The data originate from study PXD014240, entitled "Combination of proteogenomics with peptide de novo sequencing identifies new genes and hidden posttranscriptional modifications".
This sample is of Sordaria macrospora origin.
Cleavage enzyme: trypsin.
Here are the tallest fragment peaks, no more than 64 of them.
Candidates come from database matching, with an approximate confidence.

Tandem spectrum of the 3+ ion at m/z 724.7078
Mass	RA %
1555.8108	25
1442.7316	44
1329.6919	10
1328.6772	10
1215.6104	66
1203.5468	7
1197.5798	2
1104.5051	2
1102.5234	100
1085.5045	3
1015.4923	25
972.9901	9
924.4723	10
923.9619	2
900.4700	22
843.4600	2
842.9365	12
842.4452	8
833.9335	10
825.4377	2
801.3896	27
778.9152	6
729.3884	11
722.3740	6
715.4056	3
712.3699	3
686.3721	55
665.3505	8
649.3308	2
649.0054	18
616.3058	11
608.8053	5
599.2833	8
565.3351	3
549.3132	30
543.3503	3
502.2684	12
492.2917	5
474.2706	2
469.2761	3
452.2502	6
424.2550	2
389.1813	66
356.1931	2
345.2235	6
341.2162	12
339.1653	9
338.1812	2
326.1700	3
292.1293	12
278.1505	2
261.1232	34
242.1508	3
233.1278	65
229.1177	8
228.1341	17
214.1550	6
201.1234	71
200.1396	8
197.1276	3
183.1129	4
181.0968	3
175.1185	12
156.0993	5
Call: DIPYQINLLSDVDHGFAVR (0.99)
Modifications: none
Elemental formula: C98H150N26O30
Monoisotopic mass: 2171.1011 Da
Precursor error: +0.2 ppm
Protein: Dienelactone hydrolase domain-containing protein (SMACR_09573, A0A8S8Z9P7)
Order not shown by the fragments: D1-I2, N7-L8, V12-D13, A17-V18
Assigned peaks: 175.1185 -> y1 | 345.2235 -> y3 | 492.2917 -> y4 | 549.3132 -> y5 | 686.3721 -> y6 | 900.4700 -> y8 | 1015.4923 -> y9 | 1102.5234 -> y10 | 1215.6104 -> y11 | 1442.7316 -> y13 | 1555.8108 -> y14 | 842.4452 -> y15^2 | 229.1177 -> b2 | 326.1700 -> b3 | 1085.5045 -> y10-17 | 833.9335 -> y15-17^2 | 599.2833 -> b5-18 | 712.3699 -> b6-18 | 201.1234 -> a2 | 200.1396 -> IN-28 internal | 214.1550 -> QI-28 internal | 228.1341 -> IN internal | 233.1278 -> PY-28 internal | 242.1508 -> QI internal | 261.1232 -> PY internal | 292.1293 -> YQ internal | 341.2162 -> INL internal | 356.1931 -> QIN internal | 389.1813 -> PYQ internal | 469.2761 -> QINL internal | 502.2684 -> IPYQ internal | 616.3058 -> PYQIN internal | 729.3884 -> PYQINL internal